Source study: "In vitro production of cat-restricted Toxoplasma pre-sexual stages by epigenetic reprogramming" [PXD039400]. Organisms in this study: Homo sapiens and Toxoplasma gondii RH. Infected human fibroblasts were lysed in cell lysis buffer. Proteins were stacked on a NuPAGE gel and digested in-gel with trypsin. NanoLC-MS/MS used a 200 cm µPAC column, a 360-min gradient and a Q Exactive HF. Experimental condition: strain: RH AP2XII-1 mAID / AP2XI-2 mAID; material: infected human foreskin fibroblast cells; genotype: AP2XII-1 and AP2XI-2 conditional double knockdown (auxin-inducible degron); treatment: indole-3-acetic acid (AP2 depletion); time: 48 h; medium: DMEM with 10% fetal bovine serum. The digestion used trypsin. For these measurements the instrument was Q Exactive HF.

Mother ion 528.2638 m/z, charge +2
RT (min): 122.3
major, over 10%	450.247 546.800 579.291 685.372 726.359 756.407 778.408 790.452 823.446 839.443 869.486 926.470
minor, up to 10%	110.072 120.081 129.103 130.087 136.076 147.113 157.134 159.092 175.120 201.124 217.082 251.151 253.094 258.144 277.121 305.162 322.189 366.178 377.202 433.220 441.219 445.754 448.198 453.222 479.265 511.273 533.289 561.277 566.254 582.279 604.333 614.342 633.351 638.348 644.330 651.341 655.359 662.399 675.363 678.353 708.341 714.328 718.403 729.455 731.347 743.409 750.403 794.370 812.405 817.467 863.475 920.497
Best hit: ESIFEQFR (firm, 99%)
Mods: none | Theoretical neutral mass: 1054.5084 Da | Error: +4.4 ppm | Backbone bonds with an ion: 7 of 7 | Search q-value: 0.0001 | Protein: RNA pseudouridine synthase domain containing protein (BN1205_108140, B9QMH6) | Residues: 4783-4790 | Taxon: Toxoplasma gondii | Order taken from the database: none
Fragment assignments:
mz,ion
120.081,Imm-F
175.120,y1
201.124,SI internal
217.082,b2
277.121,FE internal
305.162,y2-17
322.189,y2
433.220,y3-17
450.247,y3
561.277,y4-18
579.291,y4
726.359,y5
839.443,y6
926.470,y7